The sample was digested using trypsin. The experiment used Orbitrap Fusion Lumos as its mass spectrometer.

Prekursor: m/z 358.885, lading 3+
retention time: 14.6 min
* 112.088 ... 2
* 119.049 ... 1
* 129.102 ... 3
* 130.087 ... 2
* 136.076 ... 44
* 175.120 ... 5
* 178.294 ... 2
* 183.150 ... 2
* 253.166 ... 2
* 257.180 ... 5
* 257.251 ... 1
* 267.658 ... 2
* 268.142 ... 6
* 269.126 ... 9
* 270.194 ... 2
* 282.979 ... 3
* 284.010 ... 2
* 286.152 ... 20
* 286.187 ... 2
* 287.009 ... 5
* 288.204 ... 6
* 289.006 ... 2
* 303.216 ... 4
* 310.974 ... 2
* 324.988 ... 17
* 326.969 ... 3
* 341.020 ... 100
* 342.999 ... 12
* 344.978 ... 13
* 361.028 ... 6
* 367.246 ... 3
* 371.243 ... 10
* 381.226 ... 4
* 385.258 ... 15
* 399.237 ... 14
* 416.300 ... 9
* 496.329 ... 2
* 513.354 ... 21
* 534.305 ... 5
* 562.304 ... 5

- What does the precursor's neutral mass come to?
  Taking the proton mass 1.00728 off the m/z and then multiplying by 3 gives 1073.633 Da.

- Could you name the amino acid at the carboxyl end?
  Lysine, symbol K.

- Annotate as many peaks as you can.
  y2 +RK 303.216 | y3 +L 416.300 | y4 +P 513.354 | y4++ 257.180 | b2 +ER 286.152 | b3 +L 399.237 | b4 +Y 562.304 | y1-H2O 129.102 | y1-NH3 130.087 | y2-NH3 286.187 | y4-NH3 496.329 | b2-H2O 268.142 | b2-NH3 269.126 | b3-H2O 381.226 | a3 371.243 | a4 534.305 | internal RL 270.194 | internal PLR 367.246 | imm(R-NH3) 112.088 | imm(Y) 136.076

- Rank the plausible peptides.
  ERLYPLRK
Match confidence: 0.99
Other contenders: -